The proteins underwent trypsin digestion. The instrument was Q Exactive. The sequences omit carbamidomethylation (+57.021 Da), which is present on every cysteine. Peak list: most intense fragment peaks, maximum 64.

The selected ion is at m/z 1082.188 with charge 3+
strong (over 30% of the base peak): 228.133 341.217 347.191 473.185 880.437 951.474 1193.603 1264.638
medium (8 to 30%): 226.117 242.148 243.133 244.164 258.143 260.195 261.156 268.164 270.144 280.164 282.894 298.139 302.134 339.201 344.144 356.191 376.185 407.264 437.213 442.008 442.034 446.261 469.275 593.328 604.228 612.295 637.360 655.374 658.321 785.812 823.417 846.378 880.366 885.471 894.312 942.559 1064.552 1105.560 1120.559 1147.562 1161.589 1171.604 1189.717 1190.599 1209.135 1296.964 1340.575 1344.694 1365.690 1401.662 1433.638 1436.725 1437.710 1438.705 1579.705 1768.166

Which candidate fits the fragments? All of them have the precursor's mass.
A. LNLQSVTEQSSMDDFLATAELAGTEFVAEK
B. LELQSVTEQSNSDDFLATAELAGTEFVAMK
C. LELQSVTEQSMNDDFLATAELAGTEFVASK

A = LNLQSVTEQSSMDDFLATAELAGTEFVAEK. Compare the matched b and y ions: 17 for A, 2 for B and 1 for C.

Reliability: 99%
Labelled peaks: [(880.437, "y8"), (951.474, "y9"), (228.133, "b2"), (1193.603, "y11"), (347.191, "y3"), (1264.638, "y12"), (341.217, "b3"), (593.328, "y5"), (243.133, "EL internal"), (302.134, "TAE internal"), (469.275, "b4"), (1365.690, "y13"), (655.374, "b6"), (1064.552, "y10"), (823.417, "y7"), (258.143, "y2-18"), (356.191, "NLQ internal"), (376.185, "DFL internal"), (1436.725, "y14"), (446.261, "y4"), (885.471, "b8"), (1433.638, "b13"), (637.360, "b6-18"), (242.148, "LQ internal")]